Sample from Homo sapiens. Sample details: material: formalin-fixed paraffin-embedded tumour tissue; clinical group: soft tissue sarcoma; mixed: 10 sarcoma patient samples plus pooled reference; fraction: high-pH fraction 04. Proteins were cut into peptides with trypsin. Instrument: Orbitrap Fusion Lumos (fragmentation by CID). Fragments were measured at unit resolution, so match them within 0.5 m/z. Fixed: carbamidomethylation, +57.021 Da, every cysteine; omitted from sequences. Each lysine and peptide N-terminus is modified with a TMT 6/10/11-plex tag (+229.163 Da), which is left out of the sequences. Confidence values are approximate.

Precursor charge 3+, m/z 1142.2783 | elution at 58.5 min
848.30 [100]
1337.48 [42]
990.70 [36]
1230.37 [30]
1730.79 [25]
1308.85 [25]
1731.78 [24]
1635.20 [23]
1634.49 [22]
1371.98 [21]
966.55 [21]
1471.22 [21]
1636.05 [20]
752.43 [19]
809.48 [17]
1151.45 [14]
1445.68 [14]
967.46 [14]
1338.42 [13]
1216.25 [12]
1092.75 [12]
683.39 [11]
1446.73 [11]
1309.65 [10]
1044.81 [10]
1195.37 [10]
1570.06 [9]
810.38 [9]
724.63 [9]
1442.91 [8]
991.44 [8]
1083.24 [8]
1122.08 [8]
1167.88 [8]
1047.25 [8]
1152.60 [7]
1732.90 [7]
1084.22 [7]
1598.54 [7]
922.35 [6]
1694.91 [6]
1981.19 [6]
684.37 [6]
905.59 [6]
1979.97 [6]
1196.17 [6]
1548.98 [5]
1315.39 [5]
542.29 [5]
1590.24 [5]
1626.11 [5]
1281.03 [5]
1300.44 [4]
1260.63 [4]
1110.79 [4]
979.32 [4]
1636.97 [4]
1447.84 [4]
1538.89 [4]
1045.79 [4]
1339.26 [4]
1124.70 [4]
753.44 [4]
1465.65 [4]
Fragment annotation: 683.39 y7; 966.55 y10 +P[Oxidation]GL; 1151.45 y13 +GGA; 1694.91 y16 +KGE; 848.30 y16++; 905.59 y17++ +D; 1979.97 y19 +P[Oxidation]G; 990.70 y19++; 1083.24 y21++ +GQ; 1308.85 y26++; 1471.22 y30++; 1570.06 y32++ +PT; 542.29 b4; 752.43 b6 +PI; 809.48 b7 +G; 922.35 b8 +P[Oxidation]; 1260.63 b12; 1445.68 b14 +GQ; 1730.79 b17 +P[Oxidation]GD; 1044.81 b18++ +K; 1230.37 b23++; 1315.39 b25++ +P[Oxidation]G; 1371.98 b26++ +L; 1548.98 b30++; 1626.11 b32++ +GP; 1337.48 y27++ or y15; 684.37 y7 isotope; 753.44 b6 isotope; 810.38 b7 isotope; 967.46 y10 isotope; 1152.60 y13 isotope; 1446.73 b14 isotope; 1731.78 b17 isotope
Shortlist:
- GPTGPIGP[Oxidation]P[Oxidation]GPAGQP[Oxidation]GDKGEGGAP[Oxidation]GLP[Oxidation]GIAGPR, 65%
Measured neutral mass: 3423.813 Da